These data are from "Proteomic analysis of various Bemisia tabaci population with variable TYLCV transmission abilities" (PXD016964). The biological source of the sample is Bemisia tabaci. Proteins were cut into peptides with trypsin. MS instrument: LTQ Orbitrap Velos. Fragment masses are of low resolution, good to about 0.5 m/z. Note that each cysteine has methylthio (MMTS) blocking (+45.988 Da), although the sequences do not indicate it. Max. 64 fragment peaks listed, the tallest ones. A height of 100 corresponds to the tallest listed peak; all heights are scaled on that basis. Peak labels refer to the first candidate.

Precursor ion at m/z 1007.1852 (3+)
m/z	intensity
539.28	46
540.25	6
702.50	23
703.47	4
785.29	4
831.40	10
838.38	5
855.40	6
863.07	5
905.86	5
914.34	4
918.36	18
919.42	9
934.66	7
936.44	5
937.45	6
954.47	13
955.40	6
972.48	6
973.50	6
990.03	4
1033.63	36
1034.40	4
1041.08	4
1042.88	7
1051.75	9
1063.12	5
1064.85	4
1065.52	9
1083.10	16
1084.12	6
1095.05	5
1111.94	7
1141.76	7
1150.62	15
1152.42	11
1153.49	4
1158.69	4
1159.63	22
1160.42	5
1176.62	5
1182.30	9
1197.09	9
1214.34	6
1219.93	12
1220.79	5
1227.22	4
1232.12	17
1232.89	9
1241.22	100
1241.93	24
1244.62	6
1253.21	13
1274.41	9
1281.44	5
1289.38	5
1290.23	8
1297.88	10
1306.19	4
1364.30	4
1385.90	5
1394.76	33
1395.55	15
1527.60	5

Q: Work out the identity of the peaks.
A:
- y5, 539.28
- y6, 702.50
- y7, 831.40
- y8, 918.36
- y9, 1065.52
- y11, 1281.44
- y18++, 1033.63
- y19++, 1083.10
- y21++, 1197.09
- y22++, 1253.21
- b9, 855.40
- b10, 954.47
- b21++, 1095.05
- b22++, 1159.63
- b23++, 1241.22
- b26++, 1394.76
- b9-NH3, 838.38
- b10-H2O, 936.44
- b10-NH3, 937.45
- b22-H2O++, 1150.62
- b23-H2O++, 1232.12
- b20++ or b11, 1051.75
- y10 or b12, 1152.42
- y5 M+1, 540.25
- y6 M+1, 703.47
- y8 M+1, 919.42
- b10 M+1, 955.40

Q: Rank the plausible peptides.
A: SGDAAIINLVPTKPLCVESFSEYPPLGR
Match probability: 99%

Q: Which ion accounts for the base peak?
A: mz=1241.22; ion=b23++; description=the first 23 residues (SGDAAIINLVPTKPLCVESFSEY), charge 2+